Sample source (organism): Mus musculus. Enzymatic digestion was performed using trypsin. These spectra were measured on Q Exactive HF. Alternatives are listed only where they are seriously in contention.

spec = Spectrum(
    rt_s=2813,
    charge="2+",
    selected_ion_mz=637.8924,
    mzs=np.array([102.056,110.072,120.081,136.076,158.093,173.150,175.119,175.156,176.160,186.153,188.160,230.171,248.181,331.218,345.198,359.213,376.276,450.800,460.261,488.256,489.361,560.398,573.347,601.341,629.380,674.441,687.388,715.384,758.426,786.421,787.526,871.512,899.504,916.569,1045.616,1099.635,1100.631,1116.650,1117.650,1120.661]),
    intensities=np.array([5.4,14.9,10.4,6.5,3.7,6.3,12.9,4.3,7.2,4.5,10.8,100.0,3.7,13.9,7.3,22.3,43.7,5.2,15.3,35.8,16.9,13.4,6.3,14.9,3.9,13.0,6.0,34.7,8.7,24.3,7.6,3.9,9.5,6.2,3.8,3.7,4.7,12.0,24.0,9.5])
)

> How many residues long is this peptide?
Residues: 7.

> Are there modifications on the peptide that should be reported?
Yes, the peptide has a TMT 6/10/11-plex tag on the N-terminus and a TMT 6/10/11-plex tag on K7.

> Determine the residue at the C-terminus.
Lysine (K)

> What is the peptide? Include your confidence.
[+229.1629]-EELNALK[+229.1629] [confident, 99%]

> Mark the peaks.
376.276 → y1+
489.361 → y2+
560.398 → y3+
674.441 → y4+
787.526 → y5+
916.569 → y6+
359.213 → b1+
488.256 → b2+
601.341 → b3+
715.384 → b4+
786.421 → b5+
899.504 → b6+
331.218 → a1+
460.261 → a2+
573.347 → a3+
687.388 → a4+
758.426 → a5+
871.512 → a6+
629.380 → parent-NH3++
102.056 → imm. E
230.171 → whole tag